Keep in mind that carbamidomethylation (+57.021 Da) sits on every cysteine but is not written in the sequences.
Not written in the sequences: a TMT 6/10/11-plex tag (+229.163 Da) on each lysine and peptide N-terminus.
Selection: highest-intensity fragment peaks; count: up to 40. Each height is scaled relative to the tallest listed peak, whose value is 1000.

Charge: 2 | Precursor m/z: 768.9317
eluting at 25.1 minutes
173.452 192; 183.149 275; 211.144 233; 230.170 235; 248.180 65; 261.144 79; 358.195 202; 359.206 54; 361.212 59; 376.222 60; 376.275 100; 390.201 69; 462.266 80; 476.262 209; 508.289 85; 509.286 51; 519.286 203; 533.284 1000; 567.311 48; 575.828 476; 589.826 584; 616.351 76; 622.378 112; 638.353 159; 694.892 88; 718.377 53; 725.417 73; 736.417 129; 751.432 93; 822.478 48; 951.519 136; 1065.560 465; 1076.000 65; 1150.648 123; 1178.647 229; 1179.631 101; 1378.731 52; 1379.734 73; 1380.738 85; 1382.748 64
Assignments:
230.170	whole tag
376.275	y1
390.201	b1
509.286	y7-NH3^2+
718.377	b4
Peptide call: CLQSLACVK
Est. probability: 0.90
Alternative assignments: nothing close
PTMs: only the fixed ones
Monoisotopic mass: 1535.8570 Da
Bonds covered: 3 of 8
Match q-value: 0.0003
Taxon: Arabidopsis thaliana
Neutral mass: 1535.849 Da

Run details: Taxonomy: Arabidopsis thaliana. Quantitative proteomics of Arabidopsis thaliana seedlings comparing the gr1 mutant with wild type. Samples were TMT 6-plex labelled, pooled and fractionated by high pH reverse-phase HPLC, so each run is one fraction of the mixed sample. The sample: material: seedling. Enzymatic digestion was performed using trypsin. Acquired on Q Exactive with HCD.